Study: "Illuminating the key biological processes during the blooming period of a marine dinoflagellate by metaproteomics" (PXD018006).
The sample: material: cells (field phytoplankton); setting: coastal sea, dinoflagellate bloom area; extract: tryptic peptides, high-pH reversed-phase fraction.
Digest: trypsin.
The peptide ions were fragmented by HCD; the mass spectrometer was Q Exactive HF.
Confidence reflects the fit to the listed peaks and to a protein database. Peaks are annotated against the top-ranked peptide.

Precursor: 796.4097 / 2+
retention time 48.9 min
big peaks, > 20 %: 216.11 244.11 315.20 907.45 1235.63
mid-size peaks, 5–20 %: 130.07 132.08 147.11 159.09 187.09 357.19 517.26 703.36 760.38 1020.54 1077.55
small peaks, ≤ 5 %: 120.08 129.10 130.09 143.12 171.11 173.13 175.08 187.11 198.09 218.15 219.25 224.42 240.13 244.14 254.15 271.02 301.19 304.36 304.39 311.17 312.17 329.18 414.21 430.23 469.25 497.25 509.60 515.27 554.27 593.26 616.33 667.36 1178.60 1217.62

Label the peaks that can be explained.
147.11 [y1 +K]; 218.15 [y2 +A]; 315.20 [y3 +P]; 430.23 [y4 +D]; 517.26 [y5 +S]; 616.33 [y6 +V]; 703.36 [y7 +S]; 760.38 [y8 +G]; 907.45 [y9 +F]; 1020.54 [y10 +I]; 1077.55 [y11 +G]; 1178.60 [y12 +T]; 1235.63 [y13 +G]; 244.11 [b2 +GW]; 357.19 [b3 +L]; 414.21 [b4 +G]; 129.10 [y1-18]; 130.09 [y1-17]; 1217.62 [y13-18]; 497.25 [b5-18]; 554.27 [b6-18]; 667.36 [b7-18]; 216.11 [a2]; 143.12 [internal LG-28]; 171.11 [internal LG]; 187.11 [internal SV]; 329.18 [internal LGTG]; 120.08 [imm F]; 159.09 [imm W]

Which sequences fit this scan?
#1 GWLGTGIFGSVSDPAK [99%]

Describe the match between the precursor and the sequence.
The m/z calculates to 796.4094, so the error is +0.4 ppm.

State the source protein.
Uncharacterized protein (PCOR1329_LOCUS16203, A0ABN9R5W7, Prorocentrum cordatum), residues 1269 to 1284.

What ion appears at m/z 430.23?
The ion y4 gives the peak at m/z 430.23; it corresponds to the last 4 residues (DPAK), charge 1+.